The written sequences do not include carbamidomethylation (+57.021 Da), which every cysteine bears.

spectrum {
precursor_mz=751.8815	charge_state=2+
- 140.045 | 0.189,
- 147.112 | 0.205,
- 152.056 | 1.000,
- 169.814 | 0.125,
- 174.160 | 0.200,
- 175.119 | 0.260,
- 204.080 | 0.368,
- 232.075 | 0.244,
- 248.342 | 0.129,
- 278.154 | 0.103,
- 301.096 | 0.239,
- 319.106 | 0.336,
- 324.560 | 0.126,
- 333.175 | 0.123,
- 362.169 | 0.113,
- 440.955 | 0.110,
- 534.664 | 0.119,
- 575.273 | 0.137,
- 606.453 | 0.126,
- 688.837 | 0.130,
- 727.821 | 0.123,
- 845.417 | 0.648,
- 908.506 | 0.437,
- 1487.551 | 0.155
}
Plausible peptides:
1) CASYLYTLVVADK (90%)
Elemental formula: C68H107N15O21S; Calculated mass: 1501.7487 Da; Precursor mass error: -0.1 ppm; Intensity explained: 34%; Bonds covered: 5 of 12; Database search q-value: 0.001; Protein match: Large ribosomal subunit protein eL38 (rpl-38, O17570); Organism: Caenorhabditis elegans; Observed mass: 1501.748 Da
Peak annotations: y8 908.506; a2 204.080; b3 319.106; b2 232.075; b3-H2O 301.096; y1 147.112; y3 333.175

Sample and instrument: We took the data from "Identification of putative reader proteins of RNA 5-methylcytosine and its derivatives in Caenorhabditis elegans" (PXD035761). Sample species: Caenorhabditis elegans. Conditions of this sample: material: whole worm lysate, RNA bait pulldown; time: gravid adult; medium: NGM plates with E. coli HB101. Protein digestion was performed with trypsin. Acquired on Q Exactive. Processing: isotope clusters collapsed and converted to charge 1; other peaks left as measured.